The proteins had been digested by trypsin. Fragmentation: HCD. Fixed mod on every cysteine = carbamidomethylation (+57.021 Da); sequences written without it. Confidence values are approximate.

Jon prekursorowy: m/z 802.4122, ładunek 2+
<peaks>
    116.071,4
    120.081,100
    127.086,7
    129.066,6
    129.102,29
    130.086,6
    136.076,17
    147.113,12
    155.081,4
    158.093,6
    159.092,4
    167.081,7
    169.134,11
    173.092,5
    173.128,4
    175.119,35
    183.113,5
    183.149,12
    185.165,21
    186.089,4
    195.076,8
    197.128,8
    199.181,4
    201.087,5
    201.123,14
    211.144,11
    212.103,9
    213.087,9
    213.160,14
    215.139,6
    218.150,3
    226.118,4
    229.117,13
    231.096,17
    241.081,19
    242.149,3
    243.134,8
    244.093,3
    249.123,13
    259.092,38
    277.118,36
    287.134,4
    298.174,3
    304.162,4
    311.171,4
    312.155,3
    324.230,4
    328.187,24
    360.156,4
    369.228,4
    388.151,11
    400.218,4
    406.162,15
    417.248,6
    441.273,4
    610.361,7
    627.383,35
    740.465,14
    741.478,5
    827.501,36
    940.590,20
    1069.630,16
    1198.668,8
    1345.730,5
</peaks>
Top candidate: EEFEELSLPILER
P(correct): 90%
Lower-ranked matches: EEFEEISIPILER, 5%
Modifications: none | Chemical formula: C72H114N16O25 | Theoretical neutral mass: 1602.8141 Da | Error: -2.7 ppm | Share of listed intensity explained: 66%
Annotation, assuming the first: 120.081 is imm F, 158.093 is y1-17, 173.128 is int LS-28, 175.119 is y1, 183.113 is int LS-18, 183.149 is int LP-28, 201.123 is int LS, 211.144 is int LP, 215.139 is int EL-28, 231.096 is a2, 241.081 is b2-18, 243.134 is int EL, 249.123 is int EF-28, 259.092 is b2, 277.118 is int EF, 287.134 is y2-17, 298.174 is int SLP, 304.162 is y2, 324.230 is int LPI, 388.151 is b3-18, 400.218 is y3-17, 406.162 is b3, 417.248 is y3, 610.361 is y5-17, 627.383 is y5, 740.465 is y6, 827.501 is y7, 940.590 is y8, 1069.630 is y9, 1198.668 is y10, 1345.730 is y11